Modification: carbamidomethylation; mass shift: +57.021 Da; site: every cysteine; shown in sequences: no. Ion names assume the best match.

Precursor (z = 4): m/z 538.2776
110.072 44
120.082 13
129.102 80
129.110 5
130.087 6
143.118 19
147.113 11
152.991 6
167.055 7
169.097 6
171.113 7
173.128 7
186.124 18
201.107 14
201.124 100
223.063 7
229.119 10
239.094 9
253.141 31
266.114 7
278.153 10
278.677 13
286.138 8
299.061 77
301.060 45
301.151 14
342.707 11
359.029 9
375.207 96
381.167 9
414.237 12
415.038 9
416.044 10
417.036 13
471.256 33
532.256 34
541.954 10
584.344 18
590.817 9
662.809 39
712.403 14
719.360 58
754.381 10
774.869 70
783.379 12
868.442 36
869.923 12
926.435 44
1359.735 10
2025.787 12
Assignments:
y1+ +K: 147.11
y2+ +M: 278.15
y3+ +P: 375.21
y6+ +ELH: 754.38
y8+ +GD: 926.44
y9++ +H: 532.26
y11++ +NF: 662.81
y12++ +I: 719.36
y13++ +Q: 783.38
y15++ +GL: 868.44
b2+ +GK: 186.12
b3+ +D: 301.15
b4+ +I: 414.24
b5+ +G: 471.26
b6+ +L: 584.34
b7+ +Q: 712.40
y1-H2O+: 129.10
y1-NH3+: 130.09
y13-NH3++: 774.87
b2-NH3+: 169.10
int IG-CO: 143.12
int IG: 171.11
int DI-CO: 201.12
int DI: 229.12
int DIG: 286.14
Imm-H: 110.07
Imm-F: 120.08
Putative IDs:
#1 GKDIGLQINFHGDELHPMK as its M+1 isotope - 0.90
PTMs: none
Matched intensity: 71%
Backbone bonds with an ion: 13 of 18
Protein: Probable imidazolonepropionase (AMDHD1, Q96NU7)
Taxon: Homo sapiens
Order not shown by the fragments: G1-K2, N9-F10, G12-D13, E14-H16

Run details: Sampled organism(s): Homo sapiens. The digest was prepared with trypsin. Dissociation method: HCD.